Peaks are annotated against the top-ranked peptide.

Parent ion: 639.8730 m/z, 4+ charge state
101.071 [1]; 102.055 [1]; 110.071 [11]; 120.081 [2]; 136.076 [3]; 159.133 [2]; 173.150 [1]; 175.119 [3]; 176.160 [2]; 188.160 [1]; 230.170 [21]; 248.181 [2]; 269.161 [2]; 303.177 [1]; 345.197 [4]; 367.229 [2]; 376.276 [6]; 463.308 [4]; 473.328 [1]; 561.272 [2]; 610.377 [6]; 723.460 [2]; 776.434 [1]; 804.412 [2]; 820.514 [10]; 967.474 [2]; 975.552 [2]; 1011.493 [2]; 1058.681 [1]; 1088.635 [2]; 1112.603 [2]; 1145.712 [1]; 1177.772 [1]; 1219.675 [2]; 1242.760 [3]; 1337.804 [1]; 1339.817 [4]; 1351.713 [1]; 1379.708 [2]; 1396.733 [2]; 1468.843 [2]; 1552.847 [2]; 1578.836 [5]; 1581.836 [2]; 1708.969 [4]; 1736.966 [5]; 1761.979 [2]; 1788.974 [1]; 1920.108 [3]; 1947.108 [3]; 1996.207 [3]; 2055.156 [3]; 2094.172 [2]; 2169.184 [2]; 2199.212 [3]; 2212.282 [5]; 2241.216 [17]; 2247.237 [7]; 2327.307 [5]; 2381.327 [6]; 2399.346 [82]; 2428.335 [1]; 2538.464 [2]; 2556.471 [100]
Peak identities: imm. E = 102.055, imm. F = 120.081, intact tag = 230.170, b1+ = 345.197, y1+ = 376.276, y2+ = 463.308, b3+ = 561.272, y3+ = 610.377, y4+ = 723.460, y5+ = 820.514, b5+ = 975.552, b6+ = 1088.635, y6+ = 1177.772, b7+ = 1219.675, y7+ = 1337.804, a8+ = 1351.713, b8+ = 1379.708, y8+ = 1468.843, a9+ = 1708.969, b9+ = 1736.966, b11+ = 1947.108, y11+ = 1996.207, b12+ = 2094.172, y13+ = 2212.282, precursor+ = 2556.471
Assignment: (tmt)-DSEGK(tmt)LMC(cam)K(tmt)PIFSK(tmt) - 0.99
Modified residues: a TMT 6/10/11-plex tag on the N-terminus, a TMT 6/10/11-plex tag on K5, carbamidomethylation on C8, a TMT 6/10/11-plex tag on K9 and a TMT 6/10/11-plex tag on K14; Molecular formula: C103[13C]16H198N22[15N]4O30S2; Intensity explained: 50%; Protein's organism: Homo sapiens

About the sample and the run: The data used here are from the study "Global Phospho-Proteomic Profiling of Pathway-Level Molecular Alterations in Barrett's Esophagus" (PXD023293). Derived from Homo sapiens. Sample details: material: esophageal biopsy; multiplexed: Barrett's esophagus, paired adjacent normal and non-Barrett's control biopsies. The digesting enzyme was trypsin. Acquired on Q Exactive HF-X. The peak lists were processed by MaxQuant, which moves fragments of known charge to their 1+ m/z.